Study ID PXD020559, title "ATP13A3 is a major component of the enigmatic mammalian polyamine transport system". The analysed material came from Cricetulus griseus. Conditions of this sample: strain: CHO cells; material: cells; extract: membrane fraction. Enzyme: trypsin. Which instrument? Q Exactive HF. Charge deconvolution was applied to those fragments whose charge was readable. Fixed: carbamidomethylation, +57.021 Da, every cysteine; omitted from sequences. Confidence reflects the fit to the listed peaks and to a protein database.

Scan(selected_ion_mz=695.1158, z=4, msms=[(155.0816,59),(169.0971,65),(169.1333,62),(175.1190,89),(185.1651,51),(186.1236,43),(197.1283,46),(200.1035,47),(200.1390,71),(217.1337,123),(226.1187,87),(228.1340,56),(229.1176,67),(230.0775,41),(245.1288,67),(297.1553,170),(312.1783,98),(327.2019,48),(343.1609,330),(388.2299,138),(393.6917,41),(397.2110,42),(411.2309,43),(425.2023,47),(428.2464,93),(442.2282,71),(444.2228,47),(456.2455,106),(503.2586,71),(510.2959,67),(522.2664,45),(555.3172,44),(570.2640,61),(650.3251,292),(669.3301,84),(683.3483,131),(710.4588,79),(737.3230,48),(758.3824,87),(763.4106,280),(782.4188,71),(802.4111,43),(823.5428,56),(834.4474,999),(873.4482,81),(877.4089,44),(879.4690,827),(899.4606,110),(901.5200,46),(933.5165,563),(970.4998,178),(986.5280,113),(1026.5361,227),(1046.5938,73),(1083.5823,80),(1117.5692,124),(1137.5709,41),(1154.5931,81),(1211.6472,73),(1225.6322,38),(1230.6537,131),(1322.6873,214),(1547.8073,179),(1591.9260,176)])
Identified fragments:
| m/z | ion |
|---|---|
| 175.1190 | y1 |
| 312.1783 | y2 |
| 570.2640 | y4 |
| 683.3483 | y5 |
| 782.4188 | y6 |
| 879.4690 | y7 |
| 1026.5361 | y8 |
| 1154.5931 | y9 |
| 1225.6322 | y10 |
| 1322.6873 | y11 |
| 1547.8073 | y14 |
| 245.1288 | b2 |
| 737.3230 | b6 |
| 1117.5692 | b10 |
| 1230.6537 | b11 |
| 1137.5709 | y9-NH3 |
| 217.1337 | a2 |
| 226.1187 | int. PGA |
| 297.1553 | int. PAQ |
| 444.2228 | int. PAQF |
| 522.2664 | int. PGAPAQ |
Suggested sequence: FPPEEHPVLALPGAPAQFPVLEEHR
Chance of being right: 99%
Alternatives: none
PTMs: none
Elemental formula: C130H193N33O35
Theoretical neutral mass: 2776.4337 Da
Backbone bonds with an ion: 14 of 24
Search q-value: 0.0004
Species: Cricetulus griseus